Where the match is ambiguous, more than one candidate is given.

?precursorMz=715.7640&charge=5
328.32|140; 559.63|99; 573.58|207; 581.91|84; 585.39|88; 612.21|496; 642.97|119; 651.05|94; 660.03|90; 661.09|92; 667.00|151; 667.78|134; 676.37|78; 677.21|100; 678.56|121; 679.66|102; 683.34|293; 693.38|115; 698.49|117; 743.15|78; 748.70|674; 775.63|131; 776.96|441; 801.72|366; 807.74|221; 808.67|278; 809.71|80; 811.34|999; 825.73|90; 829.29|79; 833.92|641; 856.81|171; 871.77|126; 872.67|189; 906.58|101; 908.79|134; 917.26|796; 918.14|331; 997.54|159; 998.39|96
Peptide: NMKVLPGMHHPIQMKPADSEKNNAVEDRKLF (prob. 90%)
Mods: none | Elemental formula: C155H252N46O45S3 | Bond coverage: 9 of 30 | From protein: CUGBP Elav-like family member 1 (CELF1, Q92879) | Protein positions: 81-111 | Organism: Homo sapiens | Neutral mass: 3573.784 Da | Specificity: one end was not made by the enzyme | Stretches of unproven order: N1-L5, P6-M8, H10-Q13, M14-K15, P16-D18, S19-A24, D27-F31
Marked peaks: 573.58 is b10++ or y15-H2O+++ | 676.37 is b18+++ | 678.56 is y5 | 698.49 is y18+++ | 775.63 is y13++ | 807.74 is y6 | 856.81 is y22+++ | 871.77 is b8 | 906.58 is y7 | 917.26 is y16++ | 997.54 is y26+++

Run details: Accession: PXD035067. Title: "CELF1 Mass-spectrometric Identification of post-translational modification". Organism: Homo sapiens. Experimental condition: strain: MCF-10A; material: cells, GFP-CELF1 immunoprecipitate gel band; genotype: overexpression of GFP-tagged wild-type CELF1; extract: chymotrypsin digest. Enzyme: chymotrypsin. The measurements used Orbitrap Fusion Lumos as the mass spectrometer and CID for fragmentation. Fragments were measured at unit resolution, so match them within 0.5 m/z.